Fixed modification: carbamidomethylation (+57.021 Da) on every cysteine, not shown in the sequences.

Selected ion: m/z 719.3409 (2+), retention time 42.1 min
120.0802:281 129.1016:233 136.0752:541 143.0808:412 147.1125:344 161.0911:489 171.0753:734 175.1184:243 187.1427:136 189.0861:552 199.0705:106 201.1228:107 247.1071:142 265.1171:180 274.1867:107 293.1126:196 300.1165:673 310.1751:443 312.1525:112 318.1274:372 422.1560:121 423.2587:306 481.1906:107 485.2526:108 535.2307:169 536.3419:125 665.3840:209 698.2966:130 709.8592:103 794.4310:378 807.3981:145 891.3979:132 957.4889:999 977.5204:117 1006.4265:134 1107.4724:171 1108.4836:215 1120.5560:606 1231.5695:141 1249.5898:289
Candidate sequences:
- STEYYEEILYK: very strong
Mods: none; Molecular formula: C67H96N12O23; Species: Caenorhabditis elegans; Order not fixed by the main ion series: S1-T2
Assigned peaks: 957.4889 [y7], 171.0753 [b2-H2O], 300.1165 [b3-H2O], 1120.5560 [y8], 189.0861 [b2], 136.0752 [Imm-Y], 161.0911 [a2], 310.1751 [y2], 794.4310 [y6], 318.1274 [b3], 147.1125 [y1], 423.2587 [y3], 1249.5898 [y9], 129.1016 [y1-H2O], 665.3840 [y5], 293.1126 [internal EY], 265.1171 [internal EY-CO], 536.3419 [y4], 422.1560 [internal YEE], 481.1906 [b4]

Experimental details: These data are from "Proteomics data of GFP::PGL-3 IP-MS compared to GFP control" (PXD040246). The origin of the sample is Caenorhabditis elegans. Proteins were proteolysed with trypsin. Instrument: Orbitrap Exploris 480, HCD.